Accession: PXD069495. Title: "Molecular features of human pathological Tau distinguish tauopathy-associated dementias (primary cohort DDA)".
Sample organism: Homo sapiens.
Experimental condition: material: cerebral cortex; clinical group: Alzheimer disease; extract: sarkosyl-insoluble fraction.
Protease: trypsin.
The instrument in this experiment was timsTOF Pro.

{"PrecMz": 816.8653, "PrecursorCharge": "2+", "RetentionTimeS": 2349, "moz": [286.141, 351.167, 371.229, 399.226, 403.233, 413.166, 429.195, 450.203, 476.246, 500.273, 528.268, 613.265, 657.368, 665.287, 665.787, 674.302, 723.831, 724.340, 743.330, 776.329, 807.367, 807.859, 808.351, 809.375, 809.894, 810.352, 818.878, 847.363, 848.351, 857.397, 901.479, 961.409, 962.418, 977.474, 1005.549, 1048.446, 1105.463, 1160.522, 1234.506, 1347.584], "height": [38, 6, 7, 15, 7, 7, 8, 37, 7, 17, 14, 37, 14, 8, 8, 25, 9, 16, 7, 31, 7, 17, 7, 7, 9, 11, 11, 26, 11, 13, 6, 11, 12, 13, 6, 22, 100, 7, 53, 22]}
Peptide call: GEVLEGSNAYYC(pam)EK
Confidence: almost certain
Mods: propionamide on C12 | Elemental formula: C70H105N17O26S | Calculated monoisotopic mass: 1631.7137 Da | Precursor mass error: +1.4 ppm | Cleavages seen: 10 of 13 | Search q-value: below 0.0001 | Stretches of unproven order: G1-E2, C12-K14
Peak assignments: b3 = 286.141; a4 = 371.229; b4 = 399.226; y3 = 450.203; a5 = 500.273; b5 = 528.268; y4 = 613.265; y11-H2O^2 = 665.287; y11-NH3^2 = 665.787; y11^2 = 674.302; y12^2 = 723.831; y5 = 776.329; p-H2O^2 = 807.859; p-NH3^2 = 808.351; y6 = 847.363; b9 = 857.397; y7 = 961.409; y7 M+1 = 962.418; y8 = 1048.446; y9 = 1105.463; y10 = 1234.506; y11 = 1347.584